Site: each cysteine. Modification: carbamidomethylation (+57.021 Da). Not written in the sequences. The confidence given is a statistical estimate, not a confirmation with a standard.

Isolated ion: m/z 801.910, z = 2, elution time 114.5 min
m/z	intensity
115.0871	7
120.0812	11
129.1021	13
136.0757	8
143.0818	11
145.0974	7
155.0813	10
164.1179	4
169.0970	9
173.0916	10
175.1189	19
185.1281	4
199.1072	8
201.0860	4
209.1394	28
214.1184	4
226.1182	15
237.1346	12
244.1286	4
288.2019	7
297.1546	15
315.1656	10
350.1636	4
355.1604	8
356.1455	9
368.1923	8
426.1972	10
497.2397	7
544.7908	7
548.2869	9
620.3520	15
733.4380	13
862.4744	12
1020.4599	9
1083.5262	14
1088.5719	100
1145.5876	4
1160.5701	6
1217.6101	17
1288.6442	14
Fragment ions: 1088.5719 (y9); 175.1189 (y1); 1217.6101 (y10); 620.3520 (y5); 226.1182 (internal AAT-H2O); 297.1546 (b4-H2O); 1288.6442 (y11); 733.4380 (y6); 862.4744 (y7); 120.0812 (F immonium); 143.0818 (b2); 173.0916 (internal AT); 315.1656 (b4); 155.0813 (internal AT-H2O); 356.1455 (internal EPE); 368.1923 (b5-H2O); 288.2019 (y2); 544.7908 (y9 2+); 115.0871 (a2); 145.0974 (internal AT-CO); 497.2397 (b6-H2O); 214.1184 (b3); 244.1286 (internal AAT); 201.0860 (internal AE)
ID: AAATAEPEEIGFQIR
Assignment confidence: 0.99
Modifications: none
Calculated monoisotopic mass: 1601.8049 Da
From protein: Talin-2 (TLN2, Q9Y4G6)
Species: Homo sapiens
Neutral mass: 1601.805 Da
Order not shown by the fragments: P7-E8, G11-Q13

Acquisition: Source organism: Homo sapiens. Experimental condition: material: colon mucosa biopsy (sigmoid); clinical group: healthy control; method: nanoLC C18, Q Exactive Plus, positive DDA, label-free. Dissociation method: HCD.